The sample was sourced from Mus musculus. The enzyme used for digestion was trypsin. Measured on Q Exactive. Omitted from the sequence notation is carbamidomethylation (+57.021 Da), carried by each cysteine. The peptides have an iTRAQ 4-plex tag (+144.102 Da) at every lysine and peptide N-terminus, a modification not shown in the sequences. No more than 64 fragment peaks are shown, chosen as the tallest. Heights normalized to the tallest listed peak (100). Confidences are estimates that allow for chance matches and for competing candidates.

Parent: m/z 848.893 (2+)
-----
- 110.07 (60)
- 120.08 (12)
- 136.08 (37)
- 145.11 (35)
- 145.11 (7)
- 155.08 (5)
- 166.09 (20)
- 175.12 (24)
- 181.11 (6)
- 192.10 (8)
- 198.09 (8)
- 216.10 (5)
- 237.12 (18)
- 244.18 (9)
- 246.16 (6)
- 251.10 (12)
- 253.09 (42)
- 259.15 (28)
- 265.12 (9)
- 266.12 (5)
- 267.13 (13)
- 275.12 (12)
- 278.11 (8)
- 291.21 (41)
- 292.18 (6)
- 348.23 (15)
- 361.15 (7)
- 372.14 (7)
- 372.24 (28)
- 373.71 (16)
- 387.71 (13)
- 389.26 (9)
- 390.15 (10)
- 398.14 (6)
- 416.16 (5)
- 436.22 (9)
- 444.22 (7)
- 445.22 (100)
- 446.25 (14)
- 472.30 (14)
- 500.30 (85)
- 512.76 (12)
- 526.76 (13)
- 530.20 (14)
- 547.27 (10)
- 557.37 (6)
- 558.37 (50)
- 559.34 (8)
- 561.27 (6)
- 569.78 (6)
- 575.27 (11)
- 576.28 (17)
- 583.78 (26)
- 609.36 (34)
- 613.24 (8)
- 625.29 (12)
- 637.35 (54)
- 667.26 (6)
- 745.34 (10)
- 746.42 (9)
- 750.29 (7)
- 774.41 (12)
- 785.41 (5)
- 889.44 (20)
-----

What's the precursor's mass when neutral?
1695.771 Da, i.e. (m/z − 1.00728) × 2.

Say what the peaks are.
y1 +F	166.09
y2 +T	267.13
b1 +N	259.15
b2 +L	372.24
b3 +Q	500.30
b4 +H	637.35
b5 +H	774.41
b6 +D	889.44
b6(2+)	445.22
b7(2+) +Y	526.76
b8(2+) +N	583.78
b6-H2O(2+)	436.22
b9-H2O(2+)	625.29
a3	472.30
a4	609.36
a5	746.42
NT-H2O internal	198.09
NT internal	216.10
TY-CO internal	237.12
HD internal	253.09
TY internal	265.12
QH internal	266.12
HH internal	275.12
YN internal	278.11
HHD internal	390.15
HDY internal	416.16
HDYN internal	530.20
immonium H	110.07
immonium F	120.08
immonium Y	136.08
whole tag	145.11

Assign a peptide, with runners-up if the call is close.
NLQHHDYNTYTF (0.99)

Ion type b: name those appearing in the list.
b1, b2, b3, b4, b5, b6, b7 and b8.

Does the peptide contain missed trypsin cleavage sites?
Missed sites: 0.

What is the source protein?
NADH dehydrogenase [ubiquinone] flavoprotein 3, mitochondrial (Ndufv3, Q8BK30), residues 69 to 80.

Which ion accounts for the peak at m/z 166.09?
The identity of the m/z 166.09 peak is y1: the last residue (F), charge 1+.